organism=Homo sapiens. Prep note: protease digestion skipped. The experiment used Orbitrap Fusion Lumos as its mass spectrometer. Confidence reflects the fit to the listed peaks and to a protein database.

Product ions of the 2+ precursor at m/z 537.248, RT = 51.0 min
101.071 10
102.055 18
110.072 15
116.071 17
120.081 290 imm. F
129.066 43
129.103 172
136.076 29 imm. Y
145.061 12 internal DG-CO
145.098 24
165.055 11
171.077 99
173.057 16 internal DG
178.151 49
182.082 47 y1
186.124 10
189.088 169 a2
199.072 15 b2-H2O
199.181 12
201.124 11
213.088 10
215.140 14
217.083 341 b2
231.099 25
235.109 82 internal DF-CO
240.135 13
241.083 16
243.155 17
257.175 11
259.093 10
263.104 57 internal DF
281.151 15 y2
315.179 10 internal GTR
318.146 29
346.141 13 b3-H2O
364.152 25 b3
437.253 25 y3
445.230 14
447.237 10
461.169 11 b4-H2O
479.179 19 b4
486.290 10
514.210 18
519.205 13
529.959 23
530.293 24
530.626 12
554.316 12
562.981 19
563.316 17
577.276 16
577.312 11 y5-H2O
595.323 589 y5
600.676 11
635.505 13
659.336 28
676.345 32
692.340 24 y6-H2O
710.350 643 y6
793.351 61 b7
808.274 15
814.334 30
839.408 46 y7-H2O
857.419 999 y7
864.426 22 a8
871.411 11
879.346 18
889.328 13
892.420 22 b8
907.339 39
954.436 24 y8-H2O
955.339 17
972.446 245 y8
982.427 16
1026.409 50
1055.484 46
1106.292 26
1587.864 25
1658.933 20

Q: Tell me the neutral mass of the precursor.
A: Neutral mass = 2 × (m/z − 1.00728) = 1072.481 Da.

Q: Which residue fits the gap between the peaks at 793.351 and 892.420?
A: Spacing 99.069 -> valine (V), residue mass 99.068.

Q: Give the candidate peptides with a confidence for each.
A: TDFDGTRVY
Reliability: very high
Also possible: n/a

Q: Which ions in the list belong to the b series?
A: b2, b3, b4, b7 and b8.

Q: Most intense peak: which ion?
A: The peak at m/z 857.419 is assigned to y7, which represents the last 7 residues (FDGTRVY), charge 1+.